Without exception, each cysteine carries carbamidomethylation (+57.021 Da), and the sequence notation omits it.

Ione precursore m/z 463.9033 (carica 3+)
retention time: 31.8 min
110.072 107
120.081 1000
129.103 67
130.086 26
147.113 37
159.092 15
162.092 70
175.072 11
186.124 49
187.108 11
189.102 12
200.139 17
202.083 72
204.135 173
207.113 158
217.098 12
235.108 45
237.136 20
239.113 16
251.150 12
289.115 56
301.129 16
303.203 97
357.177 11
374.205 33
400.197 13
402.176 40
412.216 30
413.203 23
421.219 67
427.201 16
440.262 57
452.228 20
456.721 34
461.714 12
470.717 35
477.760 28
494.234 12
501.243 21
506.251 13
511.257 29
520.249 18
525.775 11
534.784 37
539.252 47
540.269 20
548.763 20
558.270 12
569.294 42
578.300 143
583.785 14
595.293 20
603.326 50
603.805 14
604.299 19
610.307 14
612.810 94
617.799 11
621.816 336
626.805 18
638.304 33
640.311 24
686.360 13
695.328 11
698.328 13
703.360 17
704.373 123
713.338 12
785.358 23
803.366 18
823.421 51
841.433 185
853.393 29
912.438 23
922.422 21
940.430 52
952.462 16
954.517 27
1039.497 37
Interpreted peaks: 147.113 y1 +K; 204.135 y2 +G; 303.203 y3 +V; 440.262 y4 +H; 603.326 y5 +Y; 704.373 y6 +T; 841.433 y7 +H; 421.219 y7^2; 954.517 y8 +I; 477.760 y8^2; 534.784 y9^2 +N; 578.300 y10^2 +S; 621.816 y11^2 +S; 235.108 b2 +FS; 129.103 y1-H2O; 130.086 y1-NH3; 186.124 y2-H2O; 187.108 y2-NH3; 686.360 y6-H2O; 823.421 y7-H2O; 412.216 y7-H2O^2; 525.775 y9-H2O^2; 569.294 y10-H2O^2; 612.810 y11-H2O^2; 217.098 b2-H2O; 207.113 a2; 175.072 internal SS; 202.083 internal SN; 237.136 internal HV; 239.113 internal HT; 251.150 internal IH; 289.115 internal SSN; 301.129 internal YH; 400.197 internal YHV; 402.176 internal HTY; 452.228 internal SNIH; 501.243 internal TYHV; 110.072 imm(H); 120.081 imm(F)
Proposed sequence: FSSNIHTYHVGK - 99%
PTMs: none
Theoretical neutral mass: 1388.6837 Da
Mass error: +3.1 ppm
Share of listed intensity explained: 79%
Backbone bonds with an ion: 11 of 11
Protein: Spermatogenesis-associated serine-rich protein 1 (SPATS1, Q496A3)
Species: Homo sapiens
Neutral mass: 1388.688 Da
Residues the ladder does not order: none

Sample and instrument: Organism of origin: Homo sapiens. Enzyme: trypsin. Frag. method: HCD.